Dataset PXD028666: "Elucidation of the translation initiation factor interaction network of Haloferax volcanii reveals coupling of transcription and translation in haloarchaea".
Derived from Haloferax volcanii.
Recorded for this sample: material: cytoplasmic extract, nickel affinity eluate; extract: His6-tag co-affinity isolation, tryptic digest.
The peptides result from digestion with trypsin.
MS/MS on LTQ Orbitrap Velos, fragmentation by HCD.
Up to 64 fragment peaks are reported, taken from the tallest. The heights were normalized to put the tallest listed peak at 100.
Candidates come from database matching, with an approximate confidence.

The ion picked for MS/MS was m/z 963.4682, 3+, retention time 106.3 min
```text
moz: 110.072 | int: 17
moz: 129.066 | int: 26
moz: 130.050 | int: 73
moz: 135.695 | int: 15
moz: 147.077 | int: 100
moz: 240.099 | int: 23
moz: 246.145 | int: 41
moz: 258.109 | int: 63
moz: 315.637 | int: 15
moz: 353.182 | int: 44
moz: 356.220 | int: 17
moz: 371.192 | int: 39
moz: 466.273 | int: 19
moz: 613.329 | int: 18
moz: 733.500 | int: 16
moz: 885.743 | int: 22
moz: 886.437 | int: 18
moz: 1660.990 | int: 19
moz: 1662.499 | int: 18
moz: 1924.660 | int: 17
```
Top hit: EQLIEIEEHAHVIDHYLEDDTLVQ [60%]; another sequence or form [40%]
Precursor neutral mass: 2887.383 Da
Annotation: 147.077 [y1 +Q] | 246.145 [y2 +V] | 258.109 [b2 +EQ] | 371.192 [b3 +L] | 129.066 [y1-18] | 130.050 [y1-17] | 240.099 [b2-18] | 353.182 [b3-18] | 356.220 [LIE internal] | 110.072 [H immonium]